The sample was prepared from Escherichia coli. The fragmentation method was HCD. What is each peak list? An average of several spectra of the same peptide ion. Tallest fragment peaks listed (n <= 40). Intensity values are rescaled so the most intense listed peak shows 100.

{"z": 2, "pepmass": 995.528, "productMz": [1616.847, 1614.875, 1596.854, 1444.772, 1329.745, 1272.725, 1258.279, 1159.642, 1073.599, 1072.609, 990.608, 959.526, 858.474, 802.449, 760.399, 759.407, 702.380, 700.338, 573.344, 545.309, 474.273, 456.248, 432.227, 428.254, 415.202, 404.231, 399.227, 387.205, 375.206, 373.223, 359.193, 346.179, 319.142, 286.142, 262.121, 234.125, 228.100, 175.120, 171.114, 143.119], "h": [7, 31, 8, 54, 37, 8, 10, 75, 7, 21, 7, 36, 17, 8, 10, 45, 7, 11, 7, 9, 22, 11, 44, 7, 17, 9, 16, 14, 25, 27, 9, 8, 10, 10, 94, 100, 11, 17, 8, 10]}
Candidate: (+58.01)-GFIGIDGISLTVGEVTPTR
Confidence in the match: 0.99
Calculated mass: 1989.0419 Da; Explained intensity: 57%; Backbone bonds with an ion: 14 of 18; Order not shown by the fragments: G1-I3, G4-I5, P17-T18
Explained peaks: y1 (175.12) | y3 (373.22) | y4 (474.27) | y5 (573.34) | y6 (702.38) | y7 (759.41) | y8 (858.47) | y9 (959.53) | y10 (1072.61) | y11 (1159.64) | y12 (1272.73) | y13 (1329.75) | y14 (1444.77) | y16 (1614.88) | y16-H2O (1596.85) | b4-H2O (415.20) | b7-H2O (700.34) | internal IG-CO (143.12) | internal IG (171.11) | internal GID (286.14) | internal IGID (399.23) | y7 isotope (760.40) | y10 isotope (1073.60)